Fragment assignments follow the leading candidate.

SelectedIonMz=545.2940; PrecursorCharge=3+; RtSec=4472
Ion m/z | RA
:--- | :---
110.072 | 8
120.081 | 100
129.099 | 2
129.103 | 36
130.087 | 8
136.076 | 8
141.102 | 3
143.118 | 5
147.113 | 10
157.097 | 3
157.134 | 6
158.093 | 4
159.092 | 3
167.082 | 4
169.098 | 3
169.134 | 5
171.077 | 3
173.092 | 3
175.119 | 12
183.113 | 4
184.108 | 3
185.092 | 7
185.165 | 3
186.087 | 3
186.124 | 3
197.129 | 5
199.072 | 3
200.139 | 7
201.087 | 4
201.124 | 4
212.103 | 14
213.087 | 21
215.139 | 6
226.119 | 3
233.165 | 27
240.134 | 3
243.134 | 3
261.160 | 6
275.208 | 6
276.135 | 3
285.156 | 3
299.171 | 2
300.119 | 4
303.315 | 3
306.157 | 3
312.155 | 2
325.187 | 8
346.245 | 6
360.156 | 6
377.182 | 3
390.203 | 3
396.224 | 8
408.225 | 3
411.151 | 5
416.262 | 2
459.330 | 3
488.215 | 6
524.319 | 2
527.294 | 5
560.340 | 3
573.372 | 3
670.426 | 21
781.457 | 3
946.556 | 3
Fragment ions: imm F = 120.081, y_1-H2O = 129.103, a_2 = 233.165, y_6 = 670.426, PD internal = 213.087, PN internal = 212.103, y_1 = 147.113, PNI internal = 325.187, PNIA internal = 396.224, y_1-NH3 = 130.087, SP internal = 185.092, AK internal = 200.139, y_3 = 346.245, b_2 = 261.160, PDFQ internal = 488.215, y_2 = 275.208, PDF internal = 360.156, LE-CO internal = 215.139, SPD internal = 300.119, SP-H2O internal = 167.082, SP-CO internal = 157.097, LE internal = 243.134, y_4 = 459.330, FQ internal = 276.135, y_7-NH3 = 781.457, QP internal = 226.119, y_5 = 573.372, PN-CO internal = 184.108, b_3 = 390.203, NIA internal = 299.171, PNIAK internal = 524.319
Suggested sequence: FLESPDFQPNIAKK - 99%
Modified residues: none | Mass error: +5.5 ppm | Bond coverage: 8 of 13 | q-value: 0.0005 | Observed mass: 1632.860 Da

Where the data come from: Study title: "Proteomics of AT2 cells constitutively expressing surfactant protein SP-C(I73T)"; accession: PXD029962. Organism of origin: Mus musculus. AT2 cells isolated, proteins extracted by MPLEx, reduced, alkylated, trypsin digested, C18 desalted; nanoLC (70 cm C18) on Q Exactive HF-X, data-dependent HCD, label-free. Experimental condition: strain: C57BL/6J; material: isolated lung alveolar type 2 cells; genotype: Sftpc I73T knock-in (I73T/CreERT). Digest: trypsin. Frag. method: HCD.